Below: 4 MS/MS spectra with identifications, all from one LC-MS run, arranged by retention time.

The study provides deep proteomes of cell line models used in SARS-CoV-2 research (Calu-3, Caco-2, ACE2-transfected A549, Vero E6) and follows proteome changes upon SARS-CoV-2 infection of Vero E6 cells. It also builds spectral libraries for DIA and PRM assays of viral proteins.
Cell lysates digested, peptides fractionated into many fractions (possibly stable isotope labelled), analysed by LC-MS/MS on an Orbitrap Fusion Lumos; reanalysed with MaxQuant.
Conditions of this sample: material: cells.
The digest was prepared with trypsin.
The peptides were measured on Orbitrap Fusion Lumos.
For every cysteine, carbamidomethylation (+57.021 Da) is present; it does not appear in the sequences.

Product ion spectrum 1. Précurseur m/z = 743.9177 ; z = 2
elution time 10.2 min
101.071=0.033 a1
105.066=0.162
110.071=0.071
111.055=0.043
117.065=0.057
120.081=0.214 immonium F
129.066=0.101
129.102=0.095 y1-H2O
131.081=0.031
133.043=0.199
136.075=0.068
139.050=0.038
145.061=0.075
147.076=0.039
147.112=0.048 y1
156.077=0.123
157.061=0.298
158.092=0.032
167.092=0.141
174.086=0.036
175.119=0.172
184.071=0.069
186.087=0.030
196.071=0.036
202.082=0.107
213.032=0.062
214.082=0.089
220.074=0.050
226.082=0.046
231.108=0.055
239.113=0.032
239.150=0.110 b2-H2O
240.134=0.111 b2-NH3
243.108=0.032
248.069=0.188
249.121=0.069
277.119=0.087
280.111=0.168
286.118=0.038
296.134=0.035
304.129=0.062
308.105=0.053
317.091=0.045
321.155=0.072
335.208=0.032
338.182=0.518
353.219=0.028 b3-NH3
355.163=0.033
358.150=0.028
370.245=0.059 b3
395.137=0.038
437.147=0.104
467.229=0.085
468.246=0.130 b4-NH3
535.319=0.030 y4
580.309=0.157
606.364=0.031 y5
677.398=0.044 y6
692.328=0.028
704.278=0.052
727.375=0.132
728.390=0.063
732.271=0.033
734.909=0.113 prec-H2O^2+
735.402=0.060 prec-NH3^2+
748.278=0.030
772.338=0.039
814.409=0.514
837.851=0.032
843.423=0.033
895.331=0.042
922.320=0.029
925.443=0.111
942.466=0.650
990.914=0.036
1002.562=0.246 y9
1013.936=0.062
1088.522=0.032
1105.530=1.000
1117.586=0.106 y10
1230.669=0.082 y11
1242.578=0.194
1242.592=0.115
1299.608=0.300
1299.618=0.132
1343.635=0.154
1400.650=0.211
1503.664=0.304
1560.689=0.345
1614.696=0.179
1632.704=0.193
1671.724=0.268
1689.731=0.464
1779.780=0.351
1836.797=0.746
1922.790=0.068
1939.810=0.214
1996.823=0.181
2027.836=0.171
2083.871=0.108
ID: QKIDPEVAAFLQK
Certainty: 0.90
Other contenders: none close
Modifications: none
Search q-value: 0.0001

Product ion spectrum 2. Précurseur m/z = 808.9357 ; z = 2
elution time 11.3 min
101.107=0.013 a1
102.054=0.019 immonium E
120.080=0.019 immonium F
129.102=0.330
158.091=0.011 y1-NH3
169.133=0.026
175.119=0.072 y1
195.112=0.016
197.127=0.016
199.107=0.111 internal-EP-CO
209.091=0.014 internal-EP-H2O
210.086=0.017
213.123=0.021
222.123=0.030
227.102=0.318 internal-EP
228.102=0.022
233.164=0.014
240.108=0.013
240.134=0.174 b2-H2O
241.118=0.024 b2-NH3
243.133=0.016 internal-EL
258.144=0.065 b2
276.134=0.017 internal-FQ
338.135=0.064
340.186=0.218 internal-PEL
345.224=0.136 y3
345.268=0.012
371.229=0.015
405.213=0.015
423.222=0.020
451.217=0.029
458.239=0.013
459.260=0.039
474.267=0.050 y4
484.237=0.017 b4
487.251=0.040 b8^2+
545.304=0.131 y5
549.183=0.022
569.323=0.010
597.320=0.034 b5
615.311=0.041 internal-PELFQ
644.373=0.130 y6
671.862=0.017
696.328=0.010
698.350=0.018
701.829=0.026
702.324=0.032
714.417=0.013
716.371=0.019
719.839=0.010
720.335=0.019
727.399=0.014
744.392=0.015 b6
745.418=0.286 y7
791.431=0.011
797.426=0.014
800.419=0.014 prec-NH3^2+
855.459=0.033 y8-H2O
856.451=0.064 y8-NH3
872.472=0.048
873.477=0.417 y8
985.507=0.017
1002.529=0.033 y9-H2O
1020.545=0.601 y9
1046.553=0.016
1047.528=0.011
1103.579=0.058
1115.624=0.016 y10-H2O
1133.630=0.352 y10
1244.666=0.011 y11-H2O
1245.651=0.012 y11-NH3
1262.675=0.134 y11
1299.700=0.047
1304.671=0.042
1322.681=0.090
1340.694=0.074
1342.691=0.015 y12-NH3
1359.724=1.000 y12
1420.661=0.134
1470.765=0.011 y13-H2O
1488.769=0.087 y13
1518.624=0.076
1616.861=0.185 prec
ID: KEPELFQTVAEGLR
Certainty: 0.99
Other contenders: none close
Modifications: none
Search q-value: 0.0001

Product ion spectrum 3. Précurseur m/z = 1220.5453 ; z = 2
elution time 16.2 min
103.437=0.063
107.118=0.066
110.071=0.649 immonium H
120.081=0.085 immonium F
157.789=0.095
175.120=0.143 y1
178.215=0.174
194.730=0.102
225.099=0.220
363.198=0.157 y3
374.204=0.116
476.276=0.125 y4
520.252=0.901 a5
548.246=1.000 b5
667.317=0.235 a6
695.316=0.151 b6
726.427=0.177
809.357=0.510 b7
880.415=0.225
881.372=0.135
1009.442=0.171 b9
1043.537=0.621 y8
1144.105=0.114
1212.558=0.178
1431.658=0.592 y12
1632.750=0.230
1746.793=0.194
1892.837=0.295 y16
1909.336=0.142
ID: (pyro)-QALDHFNAEGSEDFCFLLSTR
Certainty: 0.90
Other contenders: none close
Modifications: cyclisation to pyroglutamate on the N-terminus
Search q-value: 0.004

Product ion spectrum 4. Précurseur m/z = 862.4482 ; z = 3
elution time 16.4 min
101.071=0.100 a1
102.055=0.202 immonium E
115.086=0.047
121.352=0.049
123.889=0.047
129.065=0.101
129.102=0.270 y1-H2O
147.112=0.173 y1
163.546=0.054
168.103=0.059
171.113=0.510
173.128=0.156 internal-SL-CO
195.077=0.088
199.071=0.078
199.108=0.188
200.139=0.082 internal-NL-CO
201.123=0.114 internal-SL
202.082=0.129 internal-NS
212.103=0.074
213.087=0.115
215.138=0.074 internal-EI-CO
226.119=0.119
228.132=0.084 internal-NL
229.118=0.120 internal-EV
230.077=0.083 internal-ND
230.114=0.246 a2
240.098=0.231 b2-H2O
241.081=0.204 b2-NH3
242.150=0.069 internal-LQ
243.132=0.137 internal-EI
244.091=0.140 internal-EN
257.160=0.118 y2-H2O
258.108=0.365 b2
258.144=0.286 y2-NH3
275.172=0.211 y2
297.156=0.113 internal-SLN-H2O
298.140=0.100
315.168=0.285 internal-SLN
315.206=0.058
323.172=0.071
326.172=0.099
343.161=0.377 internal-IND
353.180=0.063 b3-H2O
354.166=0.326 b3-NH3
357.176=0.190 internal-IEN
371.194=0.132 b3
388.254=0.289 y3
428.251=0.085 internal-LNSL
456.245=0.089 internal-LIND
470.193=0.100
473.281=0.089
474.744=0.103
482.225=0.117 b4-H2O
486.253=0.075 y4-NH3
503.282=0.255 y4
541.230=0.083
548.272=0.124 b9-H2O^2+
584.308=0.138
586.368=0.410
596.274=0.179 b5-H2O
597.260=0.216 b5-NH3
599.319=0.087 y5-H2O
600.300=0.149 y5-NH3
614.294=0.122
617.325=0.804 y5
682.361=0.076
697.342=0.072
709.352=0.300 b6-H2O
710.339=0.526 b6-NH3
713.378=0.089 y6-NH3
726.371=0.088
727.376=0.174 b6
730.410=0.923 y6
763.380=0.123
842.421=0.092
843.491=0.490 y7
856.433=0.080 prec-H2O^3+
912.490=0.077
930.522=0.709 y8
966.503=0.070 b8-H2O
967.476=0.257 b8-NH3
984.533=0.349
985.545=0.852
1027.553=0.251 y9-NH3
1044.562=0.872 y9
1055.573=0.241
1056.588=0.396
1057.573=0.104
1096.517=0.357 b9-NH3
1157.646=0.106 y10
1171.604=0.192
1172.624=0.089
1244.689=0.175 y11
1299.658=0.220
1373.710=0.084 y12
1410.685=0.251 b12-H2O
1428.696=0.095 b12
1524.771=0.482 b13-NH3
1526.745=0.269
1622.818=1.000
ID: QEIENLKEEVESLNSLINDLQK
Certainty: 0.99
Other contenders: none close
Modifications: none
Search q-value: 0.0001